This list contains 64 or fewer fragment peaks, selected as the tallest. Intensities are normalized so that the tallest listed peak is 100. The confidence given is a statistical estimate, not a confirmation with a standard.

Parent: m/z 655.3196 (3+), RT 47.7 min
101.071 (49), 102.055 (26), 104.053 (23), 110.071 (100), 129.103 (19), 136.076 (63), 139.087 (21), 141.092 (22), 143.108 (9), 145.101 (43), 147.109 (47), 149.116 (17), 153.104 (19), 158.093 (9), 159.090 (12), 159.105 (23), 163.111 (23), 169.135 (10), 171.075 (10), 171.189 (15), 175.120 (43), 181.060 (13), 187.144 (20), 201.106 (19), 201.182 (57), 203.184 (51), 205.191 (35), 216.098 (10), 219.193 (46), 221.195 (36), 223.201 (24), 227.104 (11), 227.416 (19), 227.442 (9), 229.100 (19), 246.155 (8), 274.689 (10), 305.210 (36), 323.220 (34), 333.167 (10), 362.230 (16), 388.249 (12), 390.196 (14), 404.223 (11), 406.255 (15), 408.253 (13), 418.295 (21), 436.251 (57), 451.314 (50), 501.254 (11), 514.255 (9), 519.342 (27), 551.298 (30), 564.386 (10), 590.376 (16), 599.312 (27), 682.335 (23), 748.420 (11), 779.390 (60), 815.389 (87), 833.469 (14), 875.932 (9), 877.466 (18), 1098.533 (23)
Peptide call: (+304.21)-MYTDIQEPMFSAAR
How sure: very strong, 99%
Modified residues: an iTRAQ 8-plex tag on the N-terminus
Molecular formula: C79[13C]7H134N21[15N]O26S2
Share of listed intensity explained: 35%
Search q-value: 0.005
Order not shown by the fragments: T3-D4, I5-E7, S11-A12
Fragment ions:
815.389	b_4
136.076	imm. Y
779.390	y_7
436.251	b_1
101.071	imm. Q
175.120	y_1
305.210	intact tag
551.298	y_5
599.312	b_2
102.055	imm. E
104.053	imm. M
682.335	y_6
390.196	y_7++
408.253	a_1
404.223	y_4
158.093	y_1-NH3
246.155	y_2

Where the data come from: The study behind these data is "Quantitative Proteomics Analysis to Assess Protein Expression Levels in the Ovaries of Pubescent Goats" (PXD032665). Material from Capra hircus was analysed. Recorded for this sample: strain: Anhui white goat; material: ovary; itraq mix: prepubertal and pubertal ovaries. The proteins had been digested by trypsin. Mass spectrometer: Q Exactive HF.